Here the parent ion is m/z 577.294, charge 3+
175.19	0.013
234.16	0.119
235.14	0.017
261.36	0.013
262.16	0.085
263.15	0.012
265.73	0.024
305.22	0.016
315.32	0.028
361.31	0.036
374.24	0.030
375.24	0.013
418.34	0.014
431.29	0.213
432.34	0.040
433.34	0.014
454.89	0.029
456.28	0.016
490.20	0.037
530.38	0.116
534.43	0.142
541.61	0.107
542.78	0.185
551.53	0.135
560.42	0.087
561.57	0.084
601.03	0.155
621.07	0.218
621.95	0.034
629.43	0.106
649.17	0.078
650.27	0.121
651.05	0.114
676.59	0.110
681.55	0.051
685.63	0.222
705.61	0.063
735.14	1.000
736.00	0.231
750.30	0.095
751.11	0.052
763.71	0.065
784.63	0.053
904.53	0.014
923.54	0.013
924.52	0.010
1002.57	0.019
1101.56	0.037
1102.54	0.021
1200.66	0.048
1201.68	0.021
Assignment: [+57.0215]-GFVEPDHYVVVGAQR (0.70); something unlisted (0.30)
Fragment matches:
  175.19 y(1)
  234.16 a(2)
  262.16 b(2)
  265.73 y(5)^2+
  315.32 y(6)^2+
  361.31 b(3)
  374.24 y(3)
  431.29 y(4)
  432.34 y(4) isotope
  490.20 b(4)
  530.38 y(5)
  551.53 b(9)^2+
  601.03 b(10)^2+
  621.07 y(11)^2+
  629.43 y(6)
  650.27 b(11)^2+
  676.59 y(12)-H2O^2+
  685.63 y(12)^2+
  705.61 b(13)-H2O^2+
  735.14 y(13)^2+
  1002.57 b(8)
  1101.56 b(9)
  1102.54 b(9) isotope
  1200.66 b(10)
  1201.68 b(10) isotope

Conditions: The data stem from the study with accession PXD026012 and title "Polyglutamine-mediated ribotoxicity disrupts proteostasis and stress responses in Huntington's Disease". Species in the dataset: Homo sapiens and Mus musculus. The sample: method: CID, ion trap MS/MS peak list (MaxQuant). Protein digestion was performed with trypsin. MS2 resolution: low (0.5 m/z tolerance).